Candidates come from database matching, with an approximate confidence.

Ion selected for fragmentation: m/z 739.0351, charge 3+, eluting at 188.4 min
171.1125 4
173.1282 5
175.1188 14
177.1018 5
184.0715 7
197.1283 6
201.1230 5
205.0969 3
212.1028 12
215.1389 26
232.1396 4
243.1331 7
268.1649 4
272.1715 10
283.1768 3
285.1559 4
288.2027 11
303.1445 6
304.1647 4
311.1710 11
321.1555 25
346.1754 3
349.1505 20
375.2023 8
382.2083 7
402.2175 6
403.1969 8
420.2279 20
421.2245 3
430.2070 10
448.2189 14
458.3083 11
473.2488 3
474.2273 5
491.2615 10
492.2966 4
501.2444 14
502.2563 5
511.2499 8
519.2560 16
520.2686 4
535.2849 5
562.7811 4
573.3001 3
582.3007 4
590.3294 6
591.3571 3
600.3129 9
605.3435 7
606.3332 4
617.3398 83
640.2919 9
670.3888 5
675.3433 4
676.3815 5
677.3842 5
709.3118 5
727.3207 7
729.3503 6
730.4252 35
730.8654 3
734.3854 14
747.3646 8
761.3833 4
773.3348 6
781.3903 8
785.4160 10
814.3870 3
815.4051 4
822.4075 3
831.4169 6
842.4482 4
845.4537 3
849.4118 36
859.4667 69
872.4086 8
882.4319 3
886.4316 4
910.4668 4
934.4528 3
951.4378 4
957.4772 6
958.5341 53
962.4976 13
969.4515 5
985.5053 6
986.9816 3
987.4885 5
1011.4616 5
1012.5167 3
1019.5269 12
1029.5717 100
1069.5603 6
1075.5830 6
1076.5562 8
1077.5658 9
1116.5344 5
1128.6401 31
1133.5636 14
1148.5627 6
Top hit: EIPNVAEESLGNLDEM[Oxidation]GIIR [high, 99%]
Modifications: oxidation on M16
Chemical formula: C93H155N25O35S
Bond coverage: 10 of 19
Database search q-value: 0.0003
Precursor neutral mass: 2214.083 Da
Stretches of unproven order: E1-I2, P3-S9, G11-N12, G17-I18
Fragment assignments:
mz,ion
175.1188,y1
215.1389,a2
243.1331,b2
288.2027,y2
458.3083,y4
535.2849,b5-H2O
605.3435,y5
670.3888,y6-CH4SO
734.3854,y6
785.4160,y7-CH4SO
849.4118,y7
951.4378,b9-H2O
962.4976,y8
969.4515,b9
986.9816,y18++
987.4885,y18++ iso1
1069.5603,y10-CH4SO
1116.5344,y10-NH3
1133.5636,y10
Probable second peptide in the scan: GSGFVAVEIPFTPR (2+, m/z 738.90): y2 272.1715, b4 349.1505, b5 448.2189, b6 519.2560, y5 617.3398, y6 730.4252, b8 747.3646, y7 859.4667, y8 958.5341, y9 1029.5717, y10 1128.6401

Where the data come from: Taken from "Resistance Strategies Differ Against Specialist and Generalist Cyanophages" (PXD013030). The protease used was trypsin. Fragmentation by HCD; spectra measured on Q Exactive.